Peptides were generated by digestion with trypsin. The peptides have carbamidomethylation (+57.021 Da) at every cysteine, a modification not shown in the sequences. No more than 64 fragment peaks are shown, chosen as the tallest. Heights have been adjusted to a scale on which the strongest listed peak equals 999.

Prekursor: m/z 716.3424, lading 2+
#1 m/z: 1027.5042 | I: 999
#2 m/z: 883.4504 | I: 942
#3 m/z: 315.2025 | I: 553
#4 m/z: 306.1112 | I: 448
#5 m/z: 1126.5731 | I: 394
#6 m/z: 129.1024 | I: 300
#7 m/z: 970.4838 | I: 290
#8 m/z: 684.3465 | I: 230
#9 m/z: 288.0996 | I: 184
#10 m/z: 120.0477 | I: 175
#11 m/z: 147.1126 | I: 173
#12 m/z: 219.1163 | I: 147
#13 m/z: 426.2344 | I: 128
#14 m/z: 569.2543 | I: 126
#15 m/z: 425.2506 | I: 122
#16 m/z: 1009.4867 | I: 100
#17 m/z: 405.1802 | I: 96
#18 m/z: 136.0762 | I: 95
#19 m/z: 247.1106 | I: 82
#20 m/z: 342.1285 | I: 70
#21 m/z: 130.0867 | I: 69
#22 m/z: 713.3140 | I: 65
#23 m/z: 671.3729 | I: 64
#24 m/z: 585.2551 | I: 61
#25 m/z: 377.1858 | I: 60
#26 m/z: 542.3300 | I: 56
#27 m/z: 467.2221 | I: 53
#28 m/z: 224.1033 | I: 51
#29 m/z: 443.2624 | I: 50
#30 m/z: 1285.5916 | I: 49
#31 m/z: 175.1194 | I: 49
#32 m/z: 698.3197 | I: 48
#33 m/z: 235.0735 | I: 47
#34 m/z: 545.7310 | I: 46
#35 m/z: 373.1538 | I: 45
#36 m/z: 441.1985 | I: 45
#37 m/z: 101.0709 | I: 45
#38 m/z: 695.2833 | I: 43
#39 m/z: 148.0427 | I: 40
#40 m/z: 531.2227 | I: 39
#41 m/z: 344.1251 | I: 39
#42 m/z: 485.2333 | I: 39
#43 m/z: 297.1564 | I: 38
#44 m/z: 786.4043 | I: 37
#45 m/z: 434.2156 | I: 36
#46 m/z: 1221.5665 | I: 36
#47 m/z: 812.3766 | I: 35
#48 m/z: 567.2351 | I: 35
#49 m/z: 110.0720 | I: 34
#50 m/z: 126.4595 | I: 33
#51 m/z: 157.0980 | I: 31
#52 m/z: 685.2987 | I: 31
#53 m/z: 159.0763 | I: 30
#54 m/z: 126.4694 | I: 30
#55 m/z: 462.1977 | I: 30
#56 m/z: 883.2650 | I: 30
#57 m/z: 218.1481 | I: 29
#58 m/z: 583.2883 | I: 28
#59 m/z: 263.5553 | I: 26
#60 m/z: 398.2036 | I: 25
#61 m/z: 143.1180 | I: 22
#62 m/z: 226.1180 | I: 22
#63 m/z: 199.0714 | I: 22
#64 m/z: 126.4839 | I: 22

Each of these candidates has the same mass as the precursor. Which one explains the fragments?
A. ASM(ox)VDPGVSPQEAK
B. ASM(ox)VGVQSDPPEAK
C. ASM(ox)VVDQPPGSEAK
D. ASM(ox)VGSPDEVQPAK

Best fit: D
Compare the matched b and y ions: 8 for A, 10 for B, 8 for C and 15 for D.

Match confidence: confident, 99%
Annotated peaks: 147.1126 (y1), 218.1481 (y2), 315.2025 (y3), 443.2624 (y4), 542.3300 (y5), 671.3729 (y6), 786.4043 (y7), 883.4504 (y8), 970.4838 (y9), 1027.5042 (y10), 1126.5731 (y11), 159.0763 (b2), 306.1112 (b3), 405.1802 (b4), 462.1977 (b5), 129.1024 (y1-H2O), 130.0867 (y1-NH3), 425.2506 (y4-H2O), 426.2344 (y4-NH3), 1009.4867 (y10-H2O), 288.0996 (b3-H2O), 398.2036 (b5-CH4SO), 485.2333 (b6-CH4SO), 531.2227 (b6-H2O), 1221.5665 (b13-CH4SO), 377.1858 (a4), 684.3465 (parent-CH4SO 2+), 157.0980 (int VG), 219.1163 (int M(ox)V-CO), 226.1180 (int QP), 235.0735 (int SM(ox)), 247.1106 (int M(ox)V), 297.1564 (int QPA), 342.1285 (int PDE), 441.1985 (int PDEV), 569.2543 (int PDEVQ), 101.0709 (imm(Q))